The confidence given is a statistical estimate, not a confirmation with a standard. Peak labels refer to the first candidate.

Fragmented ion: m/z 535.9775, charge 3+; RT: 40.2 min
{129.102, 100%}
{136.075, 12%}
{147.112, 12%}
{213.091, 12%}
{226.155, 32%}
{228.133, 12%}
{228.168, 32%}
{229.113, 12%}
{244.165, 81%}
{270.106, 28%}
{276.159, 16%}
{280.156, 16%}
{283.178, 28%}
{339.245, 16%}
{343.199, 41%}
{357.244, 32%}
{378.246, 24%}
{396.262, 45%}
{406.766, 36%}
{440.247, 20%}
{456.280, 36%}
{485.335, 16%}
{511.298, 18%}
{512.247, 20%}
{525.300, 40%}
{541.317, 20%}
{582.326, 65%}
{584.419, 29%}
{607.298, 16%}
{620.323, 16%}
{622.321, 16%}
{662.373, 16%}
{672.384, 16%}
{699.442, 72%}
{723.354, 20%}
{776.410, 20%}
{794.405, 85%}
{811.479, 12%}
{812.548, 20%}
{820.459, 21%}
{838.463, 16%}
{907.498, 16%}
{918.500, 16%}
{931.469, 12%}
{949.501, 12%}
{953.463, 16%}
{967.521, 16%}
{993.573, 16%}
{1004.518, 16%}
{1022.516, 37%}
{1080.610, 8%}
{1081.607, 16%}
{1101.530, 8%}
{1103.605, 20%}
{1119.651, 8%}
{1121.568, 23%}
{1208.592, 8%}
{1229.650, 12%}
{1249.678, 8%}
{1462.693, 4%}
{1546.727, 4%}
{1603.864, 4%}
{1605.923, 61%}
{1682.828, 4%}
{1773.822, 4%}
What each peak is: 129.10 y(1)-H2O, 147.11 y(1), 226.16 y(2)-H2O, 244.17 y(2), 283.18 b(3), 343.20 internal DVK, 357.24 y(3), 378.25 b(4)-H2O, 396.26 b(4), 406.77 y(7) 2+, 456.28 internal LDVK, 525.30 b(5), 541.32 y(10) 2+, 582.33 b(6), 584.42 y(5), 662.37 y(12) 2+, 699.44 y(6), 794.41 b(8), 907.50 b(9), 1004.52 b(10)-H2O, 1022.52 b(10), 1081.61 y(10), 1121.57 b(11), 1249.68 b(12), 1605.92 precursor
Candidates, best first:
* GPKLEGPDLDVKIPK, 0.99
Modifications: none; Chemical formula: C73H124N18O22; Intensity explained: 63%; Backbone bonds with an ion: 11 of 14; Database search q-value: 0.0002; Residues whose order the peaks leave open: G1-K3, P7-D8

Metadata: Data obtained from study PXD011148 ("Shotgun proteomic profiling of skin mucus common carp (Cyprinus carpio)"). Sample organism: Cyprinus carpio. The sample: material: skin mucus; treatment: non-exposed control; group: non-exposed control. The proteins underwent trypsin digestion. Tandem mass spectra were obtained on TripleTOF 5600.